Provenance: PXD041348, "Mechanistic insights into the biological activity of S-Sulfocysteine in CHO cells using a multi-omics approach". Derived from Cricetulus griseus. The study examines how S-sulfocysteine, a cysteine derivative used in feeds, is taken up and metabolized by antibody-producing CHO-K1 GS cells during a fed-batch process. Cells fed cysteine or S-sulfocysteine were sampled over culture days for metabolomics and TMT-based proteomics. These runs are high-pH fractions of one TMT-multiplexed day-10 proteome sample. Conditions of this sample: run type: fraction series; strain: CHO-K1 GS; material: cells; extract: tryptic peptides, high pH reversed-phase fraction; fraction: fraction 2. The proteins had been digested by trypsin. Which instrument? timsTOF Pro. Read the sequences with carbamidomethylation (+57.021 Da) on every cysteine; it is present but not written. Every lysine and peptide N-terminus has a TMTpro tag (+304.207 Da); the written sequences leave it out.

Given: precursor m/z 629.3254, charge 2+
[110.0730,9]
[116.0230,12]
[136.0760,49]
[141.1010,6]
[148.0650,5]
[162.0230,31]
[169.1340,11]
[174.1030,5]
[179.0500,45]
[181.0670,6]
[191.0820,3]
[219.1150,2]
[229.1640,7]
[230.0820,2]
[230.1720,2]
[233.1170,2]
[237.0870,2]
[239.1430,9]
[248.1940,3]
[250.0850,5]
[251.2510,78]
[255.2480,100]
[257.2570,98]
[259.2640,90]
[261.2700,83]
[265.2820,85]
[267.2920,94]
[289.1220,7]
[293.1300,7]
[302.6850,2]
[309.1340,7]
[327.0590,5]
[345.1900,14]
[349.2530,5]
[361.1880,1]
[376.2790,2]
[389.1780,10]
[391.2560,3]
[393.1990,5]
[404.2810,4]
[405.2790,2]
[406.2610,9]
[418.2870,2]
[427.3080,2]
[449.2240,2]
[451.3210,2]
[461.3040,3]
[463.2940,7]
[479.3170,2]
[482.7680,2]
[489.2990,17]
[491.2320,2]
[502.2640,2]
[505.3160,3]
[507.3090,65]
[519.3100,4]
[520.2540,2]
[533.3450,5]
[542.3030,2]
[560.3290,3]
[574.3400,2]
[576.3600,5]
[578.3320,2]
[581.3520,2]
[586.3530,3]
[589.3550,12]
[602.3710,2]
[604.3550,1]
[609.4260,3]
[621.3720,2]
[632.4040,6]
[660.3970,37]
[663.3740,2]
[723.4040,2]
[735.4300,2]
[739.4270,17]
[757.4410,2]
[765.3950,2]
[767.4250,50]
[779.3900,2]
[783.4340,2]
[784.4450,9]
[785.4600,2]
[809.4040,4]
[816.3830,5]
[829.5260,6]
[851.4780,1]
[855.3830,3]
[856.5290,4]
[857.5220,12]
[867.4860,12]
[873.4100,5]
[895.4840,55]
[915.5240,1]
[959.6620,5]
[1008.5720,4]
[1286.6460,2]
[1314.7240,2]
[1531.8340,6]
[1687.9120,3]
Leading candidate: TTPYQIAC
Confidence: near certain
Share of listed intensity explained: 25% | Termini: one end was not made by the enzyme
Matched peaks:
- 179.0500: y1
- 250.0850: y2
- 491.2320: y4
- 406.2610: b1
- 507.3090: b2
- 604.3550: b3
- 767.4250: b4
- 895.4840: b5
- 1008.5720: b6
- 489.2990: b2-H2O
- 586.3530: b3-H2O
- 479.3170: a2
- 576.3600: a3
- 739.4270: a4
- 867.4860: a5
- 502.2640: internal PYQI
- 136.0760: imm. Y